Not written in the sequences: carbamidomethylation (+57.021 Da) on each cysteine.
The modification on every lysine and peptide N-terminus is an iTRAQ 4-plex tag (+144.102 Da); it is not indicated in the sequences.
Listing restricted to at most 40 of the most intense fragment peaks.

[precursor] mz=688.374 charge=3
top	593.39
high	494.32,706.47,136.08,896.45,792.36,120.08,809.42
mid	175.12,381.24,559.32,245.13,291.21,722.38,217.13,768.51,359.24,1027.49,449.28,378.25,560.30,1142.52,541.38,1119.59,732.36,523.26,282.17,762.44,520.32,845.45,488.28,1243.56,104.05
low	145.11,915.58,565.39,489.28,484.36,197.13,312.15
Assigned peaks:
y1 +R 175.12
y4 +VQS 489.28
y6 +NE 732.36
y7 +L 845.45
b6 762.44
b9 +LED 1119.59
b9^2+ 560.30
y2-NH3 245.13
F immonium 120.08
intact tag 145.11
Matches:
1. RGGVTFLEDVLNEVQSR [0.90]
Mods: only the fixed ones
Share of listed intensity explained: 19%
Protein's organism: Mus musculus
Measured neutral mass: 2062.100 Da
Order not shown by the fragments: R1-F6, L7-D9, N12-E13, V14-S16
Further peaks fit a co-eluting peptide: HVLVILTDMSSYAEALR [z=3] - y3 359.24, b2 381.24, y4 488.28, b3 494.32, y5 559.32, b4 593.39, b5 706.47, y6 722.38, y7 809.42, y8 896.45, y9 1027.49, y10 1142.52, y11 1243.56

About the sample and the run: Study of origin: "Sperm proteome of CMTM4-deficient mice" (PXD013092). The sample originates from Mus musculus. Experimental condition: material: sperm; itraq mix: Cmtm4 knockout and wild type. Enzyme used for proteolysis: trypsin. Spectrometer: Q Exactive.